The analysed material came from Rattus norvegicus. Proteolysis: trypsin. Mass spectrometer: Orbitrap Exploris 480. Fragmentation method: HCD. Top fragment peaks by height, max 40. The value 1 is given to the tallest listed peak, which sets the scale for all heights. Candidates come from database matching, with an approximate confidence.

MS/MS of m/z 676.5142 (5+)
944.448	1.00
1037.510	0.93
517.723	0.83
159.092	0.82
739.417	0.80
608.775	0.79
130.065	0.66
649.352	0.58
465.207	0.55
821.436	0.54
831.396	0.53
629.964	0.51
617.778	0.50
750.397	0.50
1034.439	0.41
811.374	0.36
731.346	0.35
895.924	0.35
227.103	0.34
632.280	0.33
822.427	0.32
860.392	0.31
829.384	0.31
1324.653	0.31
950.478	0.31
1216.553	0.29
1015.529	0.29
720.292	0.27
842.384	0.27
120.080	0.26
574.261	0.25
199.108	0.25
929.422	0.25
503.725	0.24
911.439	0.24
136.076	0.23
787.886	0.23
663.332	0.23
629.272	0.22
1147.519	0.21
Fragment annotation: 944.448 y18^2+; 1037.510 y10; 517.723 b8^2+; 159.092 Imm-W; 608.775 b10-H2O^2+; 649.352 y6; 821.436 y8; 831.396 y16^2+; 629.964 y18^3+; 617.778 b10^2+; 750.397 y7; 1034.439 b8; 731.346 b6; 895.924 y17^2+; 227.103 int. PE; 632.280 b5; 860.392 b7; 1324.653 y13; 950.478 y9; 1216.553 b10-H2O; 842.384 b7-H2O; 574.261 b9^2+; 199.108 int. PE-CO; 136.076 Imm-Y; 787.886 y15^2+; 1147.519 b9
Peptide matches:
1. EHEHVVEC[Propionamide]ISWAPESSYSSISEATGSETKK, probability 90%
Monoisotopic mass: 3377.5358 Da
Precursor error: -0.3 ppm
Explained intensity: 71%
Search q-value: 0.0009
Precursor neutral mass: 3377.535 Da
Order not shown by the fragments: E1-V5, W11-A12, S16-Y17, S18-I20, G25-K30